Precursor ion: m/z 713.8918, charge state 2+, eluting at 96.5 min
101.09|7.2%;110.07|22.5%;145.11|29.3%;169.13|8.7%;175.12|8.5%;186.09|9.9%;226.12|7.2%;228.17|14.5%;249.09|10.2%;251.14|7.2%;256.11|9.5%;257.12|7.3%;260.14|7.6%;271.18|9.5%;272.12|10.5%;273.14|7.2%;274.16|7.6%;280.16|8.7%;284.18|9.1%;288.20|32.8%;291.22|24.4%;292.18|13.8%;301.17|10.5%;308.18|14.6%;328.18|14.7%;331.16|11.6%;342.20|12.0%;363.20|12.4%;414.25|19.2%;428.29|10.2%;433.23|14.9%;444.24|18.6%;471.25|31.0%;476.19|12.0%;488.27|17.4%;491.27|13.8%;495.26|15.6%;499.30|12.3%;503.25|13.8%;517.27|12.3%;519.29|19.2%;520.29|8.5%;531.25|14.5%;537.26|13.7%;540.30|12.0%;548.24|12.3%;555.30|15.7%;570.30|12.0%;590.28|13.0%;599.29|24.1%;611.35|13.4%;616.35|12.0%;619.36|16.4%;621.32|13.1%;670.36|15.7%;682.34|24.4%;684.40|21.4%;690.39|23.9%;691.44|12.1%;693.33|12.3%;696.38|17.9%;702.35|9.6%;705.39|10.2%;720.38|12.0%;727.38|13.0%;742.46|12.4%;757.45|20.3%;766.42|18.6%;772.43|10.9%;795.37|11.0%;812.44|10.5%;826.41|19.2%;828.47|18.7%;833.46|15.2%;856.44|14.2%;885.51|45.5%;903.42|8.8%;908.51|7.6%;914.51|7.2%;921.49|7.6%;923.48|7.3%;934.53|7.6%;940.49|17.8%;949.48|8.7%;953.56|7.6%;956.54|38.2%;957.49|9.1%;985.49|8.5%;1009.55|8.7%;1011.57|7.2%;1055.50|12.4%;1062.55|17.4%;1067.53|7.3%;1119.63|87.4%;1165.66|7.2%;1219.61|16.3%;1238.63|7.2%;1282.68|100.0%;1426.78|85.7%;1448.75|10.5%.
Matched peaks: 1119.63 is y_11, 1426.78 is parent, 885.51 is y_9, 956.54 is y_10, 288.20 is y_2, 471.25 is y_4-NH3, 599.29 is b_4, 757.45 is y_7, 826.41 is b_7, 308.18 is b_1, 705.39 is parent-NH3++, 186.09 is int GAG, 271.18 is y_2-NH3, 175.12 is y_1, 921.49 is b_8-H2O, 257.12 is int AGAG
ID: [iTRAQ4plex]-YYAGAGVIAEIR (99%)
Elemental formula: C63[13C]3H103N16[15N]O18; Monoisotopic mass: 1425.7738 Da; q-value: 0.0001; Protein match: Small ribosomal subunit protein uS8 (rpsH, B5ELZ3); Protein positions: 66-77; Residues the ladder does not order: G6-V7, I8-E10

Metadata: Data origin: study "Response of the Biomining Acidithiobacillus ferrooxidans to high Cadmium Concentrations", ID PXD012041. The sample material stems from Acidithiobacillus ferrooxidans ATCC 53993. Recorded for this sample: strain: ATCC 53993; material: cells; itraq mix: control (114), adapted to 100 mM CdSO4 (115), 60 min shock in 75 mM CdSO4 (116). Enzyme: trypsin. Tandem mass spectra were obtained on TripleTOF 5600.